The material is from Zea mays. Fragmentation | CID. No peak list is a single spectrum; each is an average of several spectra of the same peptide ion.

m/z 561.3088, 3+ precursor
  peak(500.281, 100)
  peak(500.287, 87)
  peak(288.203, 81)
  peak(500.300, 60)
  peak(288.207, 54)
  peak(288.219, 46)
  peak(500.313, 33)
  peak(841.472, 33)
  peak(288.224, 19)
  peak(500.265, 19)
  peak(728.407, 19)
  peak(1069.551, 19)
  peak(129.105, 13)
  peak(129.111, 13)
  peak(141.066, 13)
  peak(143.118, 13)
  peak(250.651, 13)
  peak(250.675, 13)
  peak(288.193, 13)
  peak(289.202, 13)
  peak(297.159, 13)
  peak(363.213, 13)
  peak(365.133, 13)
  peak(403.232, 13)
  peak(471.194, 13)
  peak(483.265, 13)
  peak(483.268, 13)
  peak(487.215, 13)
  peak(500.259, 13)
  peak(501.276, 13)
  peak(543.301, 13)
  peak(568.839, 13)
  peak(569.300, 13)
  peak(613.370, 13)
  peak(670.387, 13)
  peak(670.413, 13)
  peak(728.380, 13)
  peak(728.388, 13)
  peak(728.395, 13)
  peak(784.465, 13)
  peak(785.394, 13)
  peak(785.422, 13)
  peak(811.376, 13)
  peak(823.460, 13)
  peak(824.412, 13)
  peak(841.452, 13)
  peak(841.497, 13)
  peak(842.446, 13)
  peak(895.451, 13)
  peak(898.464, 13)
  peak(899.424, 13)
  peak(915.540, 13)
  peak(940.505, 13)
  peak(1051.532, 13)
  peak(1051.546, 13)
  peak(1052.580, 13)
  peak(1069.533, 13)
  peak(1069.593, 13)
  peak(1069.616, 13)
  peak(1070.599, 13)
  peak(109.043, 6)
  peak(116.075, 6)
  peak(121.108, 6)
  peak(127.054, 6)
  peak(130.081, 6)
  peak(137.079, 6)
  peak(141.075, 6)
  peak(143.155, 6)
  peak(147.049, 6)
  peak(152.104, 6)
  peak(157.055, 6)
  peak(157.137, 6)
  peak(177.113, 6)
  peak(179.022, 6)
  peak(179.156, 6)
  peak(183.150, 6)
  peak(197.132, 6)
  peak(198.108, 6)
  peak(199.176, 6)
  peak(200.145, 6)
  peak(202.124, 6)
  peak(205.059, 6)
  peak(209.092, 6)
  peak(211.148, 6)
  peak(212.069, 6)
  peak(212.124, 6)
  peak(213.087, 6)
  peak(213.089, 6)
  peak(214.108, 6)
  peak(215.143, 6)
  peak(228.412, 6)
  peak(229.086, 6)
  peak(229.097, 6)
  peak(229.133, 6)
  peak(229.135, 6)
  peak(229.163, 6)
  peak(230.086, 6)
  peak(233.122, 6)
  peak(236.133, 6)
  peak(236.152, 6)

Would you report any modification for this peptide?
None to report.

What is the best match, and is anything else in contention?
IKDEIELGNGLPDIR (confidence 0.99)

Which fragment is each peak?
| m/z | ion |
|---|---|
| 500.28 | y4+ |
| 288.20 | y2+ |
| 841.47 | b7+ |
| 1069.55 | b10+ |
| 129.11 | imm. R |
| 250.65 | y4++ |
| 403.23 | y3+ |
| 483.27 | y4-NH3+ |
| 613.37 | y5+ |
| 670.39 | y6+ |
| 728.38 | b6+ |
| 823.46 | b7-H2O+ |
| 841.45 | y8+ |
| 842.45 | y8+ isotope |
| 898.46 | b8+ |
| 1051.55 | b10-H2O+ |
| 202.12 | y3++ |
| 229.10 | internal-GNG |

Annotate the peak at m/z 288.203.
Ion y2+ is the peak at m/z 288.203: the last 2 residues (IR), charge 1+.

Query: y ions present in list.
y2, y3, y4, y5, y6 and y8.

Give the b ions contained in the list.
b6, b7, b8 and b10.

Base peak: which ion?
The signal at m/z 500.281 is annotated y4+: the last 4 residues (PDIR), charge 1+.